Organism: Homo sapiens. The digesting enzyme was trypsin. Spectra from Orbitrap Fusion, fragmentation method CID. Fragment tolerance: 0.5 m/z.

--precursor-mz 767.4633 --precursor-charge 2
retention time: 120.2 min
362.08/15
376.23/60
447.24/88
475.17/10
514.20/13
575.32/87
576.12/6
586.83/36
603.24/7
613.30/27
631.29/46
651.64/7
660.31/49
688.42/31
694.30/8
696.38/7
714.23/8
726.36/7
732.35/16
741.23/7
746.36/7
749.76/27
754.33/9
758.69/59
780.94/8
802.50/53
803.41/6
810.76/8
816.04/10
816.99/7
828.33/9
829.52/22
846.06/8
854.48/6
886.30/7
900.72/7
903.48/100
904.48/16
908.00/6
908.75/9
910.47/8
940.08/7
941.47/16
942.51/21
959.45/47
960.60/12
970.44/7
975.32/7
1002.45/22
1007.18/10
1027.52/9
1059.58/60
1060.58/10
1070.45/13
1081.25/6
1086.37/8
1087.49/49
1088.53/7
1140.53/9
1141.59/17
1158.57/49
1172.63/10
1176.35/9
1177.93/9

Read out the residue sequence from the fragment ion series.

Given a precursor m/z of 767.4633 and a charge of 2+, the neutral mass equals 1532.912 Da.

y series, C-terminal residue first, counted from water plus a proton (19.018):
y1 376.23: +357.21 = K(+229.16)
y2 447.24: +71.01 = A
y3 575.32: +128.08 = Q
y4 688.42: +113.10 = L/I
y5 802.50: +114.08 = N
y6 903.48: +100.98 = T
y7 1002.45: +98.97 = V
y8 1059.58: +57.13 = G
y9 1172.63: +113.05 = L/I
From: last y ion; to: whole peptide (MH+); difference: 361.29 = an unresolved gap

b ions, from the N-terminus, starting at a proton (1.007):
b? 362.08: +361.07 = an unresolved gap
b? 475.17: +113.09 = L/I
b? 631.29: +156.12 = possibly R, or G + V (order not shown)
b? 732.35: +101.06 = T
b? 959.45: +227.10 = possibly A + R, or L/I + N, or Q + V (order not shown)
b? 1087.49: +128.04 = Q
b? 1158.57: +71.08 = A
Last b ion to MH+ minus water: 357.34 = K(+229.16)

Result: <gap 361.07>LGVTNLQAK(+229.16), incomplete where a mass is shown. L stands for leucine or isoleucine, which have the same mass.

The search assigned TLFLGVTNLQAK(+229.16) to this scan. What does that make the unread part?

- TLF: calculated 361.200, observed 361.07
The whole peptide comes to 1532.913 Da, against 1532.912 measured.

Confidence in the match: 0.99
Annotation:
903.48 → y6
447.24 → y2
575.32 → y3
376.23 → y1
1059.58 → y8
758.69 → prec-H2O^2
802.50 → y5
1158.57 → b11
660.31 → y10^2
1087.49 → b10
959.45 → b9
631.29 → b6
586.83 → y9^2
688.42 → y4
613.30 → b6-H2O
1002.45 → y7
942.51 → b9-NH3
1141.59 → b11-NH3
904.48 → y6+i
732.35 → b7
941.47 → b9-H2O
362.08 → b3
514.20 → b5-H2O
1070.45 → b10-NH3
960.60 → b9+i
1172.63 → y9
475.17 → b4
1060.58 → y8+i
1140.53 → b11-H2O
828.33 → b8-H2O
1088.53 → b10+i
603.24 → a6
803.41 → y5+i
576.12 → y3+i